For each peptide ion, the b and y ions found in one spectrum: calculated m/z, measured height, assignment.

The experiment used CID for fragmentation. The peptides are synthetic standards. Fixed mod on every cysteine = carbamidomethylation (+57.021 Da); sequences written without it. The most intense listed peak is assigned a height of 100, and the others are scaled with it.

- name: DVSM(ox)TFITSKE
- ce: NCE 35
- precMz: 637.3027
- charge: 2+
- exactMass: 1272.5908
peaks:
(530.255 100) <y9^2+>; (464.235 96) <y4>; (563.776 73) <b10^2+>
(810.370 65) <b7>; (1059.503 65) <y9>; (1126.545 39) <b10>
(579.789 37) <y10^2+>; (911.418 37) <b8>; (577.319 33) <y5>
(825.435 33) <y7>; (363.187 29) <y3>; (697.286 28) <b6>
(998.450 23) <b9>; (724.388 21) <y6>; (550.218 18) <b5>
(972.471 17) <y8>; (276.155 15) <y2>; (215.103 11) <b2>
(449.170 9) <b4>; (302.135 6) <b3>; (362.697 4) <y6^2+>
(486.739 4) <y8^2+>

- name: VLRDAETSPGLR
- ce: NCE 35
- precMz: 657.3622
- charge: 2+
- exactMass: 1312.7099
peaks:
(630.357 100) <y6>; (684.367 56) <b6>; (945.464 53) <y9>
(830.437 50) <y8>; (872.447 41) <b8>; (484.288 38) <b4>
(529.309 29) <y5>; (442.277 26) <y4>; (1139.605 26) <b11>
(369.261 18) <b3>; (607.828 18) <y11^2+>; (759.400 15) <y7>
(1026.521 15) <b10>; (551.286 12) <y10^2+>; (555.325 12) <b5>
(785.415 12) <b7>; (485.254 9) <b9^2+>; (213.160 3) <b2>
(380.203 3) <y7^2+>; (473.235 3) <y9^2+>

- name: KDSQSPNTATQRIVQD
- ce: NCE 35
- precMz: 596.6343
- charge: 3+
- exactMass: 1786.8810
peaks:
(763.900 100) <b14^2+>; (546.252 45) <b5>; (827.929 42) <b15^2+>
(714.365 35) <b13^2+>; (262.103 9) <y2>; (657.823 9) <b12^2+>
(244.129 6) <b2>; (361.172 6) <y3>; (859.463 6) <y7>
(465.220 5) <b9^2+>; (429.701 4) <b8^2+>; (515.744 4) <b10^2+>
(579.773 4) <b11^2+>; (758.416 3) <y6>; (474.256 2) <y4>
(516.278 2) <y9^2+>; (630.357 2) <y5>; (929.432 2) <b9>
(930.500 2) <y8>; (621.826 1) <y11^2+>; (757.348 1) <b7>
(830.400 1) <y15^2+>